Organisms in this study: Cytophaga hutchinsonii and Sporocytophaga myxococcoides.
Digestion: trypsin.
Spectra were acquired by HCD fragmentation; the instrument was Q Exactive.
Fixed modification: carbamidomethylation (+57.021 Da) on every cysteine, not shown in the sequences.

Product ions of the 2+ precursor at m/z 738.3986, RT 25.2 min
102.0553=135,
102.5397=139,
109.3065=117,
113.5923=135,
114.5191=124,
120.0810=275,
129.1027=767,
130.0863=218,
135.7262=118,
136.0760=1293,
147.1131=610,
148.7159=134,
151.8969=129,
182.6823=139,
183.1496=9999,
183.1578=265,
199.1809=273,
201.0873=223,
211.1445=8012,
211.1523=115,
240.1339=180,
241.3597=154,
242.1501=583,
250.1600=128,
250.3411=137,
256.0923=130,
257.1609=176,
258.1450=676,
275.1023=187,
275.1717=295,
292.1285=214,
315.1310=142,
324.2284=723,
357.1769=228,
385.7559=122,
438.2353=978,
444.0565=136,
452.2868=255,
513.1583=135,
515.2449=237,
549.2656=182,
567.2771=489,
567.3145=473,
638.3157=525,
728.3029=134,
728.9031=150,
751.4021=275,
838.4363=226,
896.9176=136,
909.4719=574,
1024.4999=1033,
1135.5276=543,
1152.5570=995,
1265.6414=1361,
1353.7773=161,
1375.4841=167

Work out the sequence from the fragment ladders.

Precursor m/z 738.3986, charge 2+, neutral mass 1474.783 Da.

y series from the C-terminal end, starting value H2O + H+ (19.018):
y1 147.1131: +128.0953 = K
y2 275.1717: +128.0586 = Q
y3 438.2353: +163.0636 = Y
y4 567.2771: +129.0418 = E
y5 638.3157: +71.0386 = A
y6 751.4021: +113.0864 = L/I
y7 838.4363: +87.0342 = S
y8 909.4719: +71.0356 = A
y9 1024.4999: +115.0280 = D
y10 1152.5570: +128.0571 = Q
y11 1265.6414: +113.0844 = L/I
From the final y ion to the full peptide (MH+): 210.15 = a gap, perhaps L/I + P

b ions: N-terminus first, starting mass one proton (1.007):
b2 211.1445: +210.1372 = a gap, perhaps L/I + P
b3 324.2284: +113.0839 = L/I
b4 452.2868: +128.0584 = Q
b5 567.3145: +115.0277 = D

These singly charged ions give only part of the sequence: <gap 210.1372>LQDASLAEYQK. L stands for leucine or isoleucine, which have the same mass.

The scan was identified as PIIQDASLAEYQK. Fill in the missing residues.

- PI: calculated 210.137, observed 210.1372
Total: 1474.767 Da calculated, 1474.783 Da from the precursor.

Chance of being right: 99%
Fragment annotation: 102.0553 is imm(E) | 129.1027 is y1-H2O | 130.0863 is y1-NH3 | 136.0760 is imm(Y) | 147.1131 is y1 | 183.1496 is a2 | 201.0873 is internal AE | 211.1445 is b2 | 242.1501 is internal IQ | 257.1609 is y2-H2O | 258.1450 is y2-NH3 | 275.1717 is y2 | 292.1285 is internal YQ | 315.1310 is internal QDA | 324.2284 is b3 | 357.1769 is internal IQD | 438.2353 is y3 | 452.2868 is b4 | 549.2656 is y4-H2O | 567.2771 is y4 | 567.3145 is b5 | 638.3157 is y5 | 751.4021 is y6 | 838.4363 is y7 | 909.4719 is y8 | 1024.4999 is y9 | 1135.5276 is y10-NH3 | 1152.5570 is y10 | 1265.6414 is y11